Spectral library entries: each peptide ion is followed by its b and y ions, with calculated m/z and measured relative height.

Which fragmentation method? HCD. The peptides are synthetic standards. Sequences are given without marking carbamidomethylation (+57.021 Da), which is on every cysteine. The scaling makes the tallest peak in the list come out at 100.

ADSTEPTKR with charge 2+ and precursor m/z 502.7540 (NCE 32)
175.119 <25> "y1"
187.071 <26> "b2"
251.161 <4> "y4++"
274.103 <9> "b3"
366.206 <6> "y6++"
404.262 <5> "y3"
409.722 <26> "y7++"
467.235 <15> "y8++"
501.314 <100> "y4"
630.357 <28> "y5"
731.405 <22> "y6"
818.437 <33> "y7"
933.464 <6> "y8"

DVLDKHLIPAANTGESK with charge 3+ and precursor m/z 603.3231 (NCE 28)
147.113 <2> "y1"
215.103 <10> "b2"
234.145 <5> "y2"
328.187 <1> "b3"
354.687 <5> "b6++"
411.229 <26> "b7++"
420.209 <2> "y4"
437.717 <100> "y9++"
443.214 <1> "b4"
467.771 <14> "b8++"
494.259 <4> "y10++"
521.257 <3> "y5"
571.309 <2> "b5"
619.330 <1> "y12++"
635.299 <5> "y6"
683.378 <3> "y13++"
706.337 <12> "y7"
708.367 <9> "b6"
740.891 <2> "y14++"
777.374 <11> "y8"
797.433 <9> "y15++"
821.452 <24> "b7"
874.427 <73> "y9"
934.536 <27> "b8"
987.511 <2> "y10"

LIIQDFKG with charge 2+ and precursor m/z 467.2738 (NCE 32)
204.134 <23> "y2"
227.175 <45> "b2"
340.259 <3> "b3"
351.203 <35> "y3"
354.190 <5> "y6++"
466.230 <30> "y4"
594.288 <31> "y5"
707.372 <100> "y6"
820.456 <17> "y7"

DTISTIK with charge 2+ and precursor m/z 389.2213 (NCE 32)
147.113 <40> "y1"
217.082 <24> "b2"
260.197 <33> "y2"
361.245 <20> "y3"
448.277 <100> "y4"
561.361 <68> "y5"
662.408 <3> "y6"

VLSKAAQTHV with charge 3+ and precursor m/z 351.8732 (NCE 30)
118.086 <4> "y1"
213.160 <8> "b2"
255.145 <61> "y2"
356.193 <34> "y3"
377.714 <37> "y7++"
421.230 <49> "y8++"
468.767 <5> "b9++"
477.772 <19> "y9++"
484.251 <10> "y4"
555.289 <41> "y5"
626.326 <100> "y6"
754.421 <11> "y7"
841.453 <10> "y8"

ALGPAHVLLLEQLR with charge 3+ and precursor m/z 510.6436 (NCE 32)
175.119 <18> "y1"
185.128 <35> "b2"
242.150 <5> "b3"
288.203 <5> "y2"
416.262 <17> "y3"
545.304 <49> "y4"
560.846 <30> "y9++"
596.364 <6> "y10++"
644.890 <10> "y11++"
646.367 <9> "b7"
658.388 <51> "y5"
673.401 <100> "y12++"
729.943 <7> "y13++"
759.451 <10> "b8"
771.472 <48> "y6"
872.535 <9> "b9"
884.556 <98> "y7"
983.625 <57> "y8"
985.619 <9> "b10"
1120.684 <12> "y9"
1191.721 <11> "y10"

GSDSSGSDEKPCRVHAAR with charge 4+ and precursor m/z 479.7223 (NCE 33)
145.061 <20> "b2"
175.119 <8> "y1"
260.088 <5> "b3"
317.193 <2> "y3"
322.840 <3> "y8+++"
347.120 <5> "b4"
355.214 <2> "y6++"
365.538 <3> "y9+++"
408.552 <7> "y10+++"
434.152 <2> "b5"
435.230 <3> "y7++"
446.895 <5> "y11+++"
454.252 <4> "y4"
475.905 <17> "y12+++"
483.756 <100> "y8++"
494.913 <43> "y13+++"
523.923 <56> "y14+++"
547.804 <31> "y9++"
552.934 <33> "y15+++"
591.276 <19> "y16+++"
612.325 <36> "y10++"
669.838 <24> "y11++"
713.354 <24> "y12++"
741.865 <54> "y13++"
785.381 <30> "y14++"
828.897 <2> "y15++"

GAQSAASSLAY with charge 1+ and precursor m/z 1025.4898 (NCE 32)
129.066 <49> "b2"
182.081 <13> "y1"
253.118 <23> "y2"
257.124 <94> "b3"
344.156 <64> "b4"
415.194 <78> "b5"
486.231 <100> "b6"
540.266 <12> "y5"
573.263 <28> "b7"
660.295 <30> "b8"
773.379 <15> "b9"

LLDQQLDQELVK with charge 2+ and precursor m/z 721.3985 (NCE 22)
147.113 <67> "y1"
227.175 <78> "b2"
246.181 <33> "y2"
342.202 <33> "b3"
359.265 <22> "y3"
470.261 <33> "b4"
488.308 <22> "y4"
550.801 <22> "y9++"
598.320 <56> "b5"
608.314 <78> "y10++"
616.366 <22> "y5"
664.856 <33> "y11++"
711.404 <33> "b6"
731.393 <100> "y6"
826.430 <11> "b7"
844.477 <100> "y7"
972.536 <67> "y8"
1083.532 <22> "b9"
1100.595 <22> "y9"
1196.616 <22> "b10"
1215.622 <100> "y10"
1295.684 <22> "b11"